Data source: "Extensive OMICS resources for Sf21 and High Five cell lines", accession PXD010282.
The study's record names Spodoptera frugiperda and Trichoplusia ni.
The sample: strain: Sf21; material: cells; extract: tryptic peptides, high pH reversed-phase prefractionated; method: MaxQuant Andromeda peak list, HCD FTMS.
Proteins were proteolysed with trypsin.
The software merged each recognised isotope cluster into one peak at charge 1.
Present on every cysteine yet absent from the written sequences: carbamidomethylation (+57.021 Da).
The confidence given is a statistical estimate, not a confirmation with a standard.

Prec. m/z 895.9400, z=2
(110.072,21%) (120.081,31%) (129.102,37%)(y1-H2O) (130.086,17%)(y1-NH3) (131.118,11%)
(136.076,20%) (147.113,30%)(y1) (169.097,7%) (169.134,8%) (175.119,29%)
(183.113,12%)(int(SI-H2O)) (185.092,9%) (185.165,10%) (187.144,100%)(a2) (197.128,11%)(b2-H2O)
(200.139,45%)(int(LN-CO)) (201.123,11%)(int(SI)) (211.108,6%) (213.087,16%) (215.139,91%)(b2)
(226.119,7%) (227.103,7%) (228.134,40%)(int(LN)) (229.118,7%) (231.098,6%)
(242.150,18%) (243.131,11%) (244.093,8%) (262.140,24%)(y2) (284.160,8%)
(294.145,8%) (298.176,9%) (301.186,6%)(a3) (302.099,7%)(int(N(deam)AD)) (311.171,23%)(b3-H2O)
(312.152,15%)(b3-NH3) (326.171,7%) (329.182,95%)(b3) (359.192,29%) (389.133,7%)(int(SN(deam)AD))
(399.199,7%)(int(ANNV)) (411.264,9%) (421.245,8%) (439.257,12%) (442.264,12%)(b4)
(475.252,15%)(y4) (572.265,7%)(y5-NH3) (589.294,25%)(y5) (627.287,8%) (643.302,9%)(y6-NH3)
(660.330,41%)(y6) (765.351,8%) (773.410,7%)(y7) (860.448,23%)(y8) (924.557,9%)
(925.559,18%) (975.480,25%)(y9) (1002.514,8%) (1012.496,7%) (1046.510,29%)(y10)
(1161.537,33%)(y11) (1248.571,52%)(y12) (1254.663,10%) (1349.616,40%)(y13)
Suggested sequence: TLNLTSN(deam)ADSIANNVDK, 0.99
Modifications: deamidation on N7 | Theoretical neutral mass: 1789.8694 Da | Precursor mass error: -2.2 ppm | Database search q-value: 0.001 | Stretches of unproven order: T1-L2, N14-V15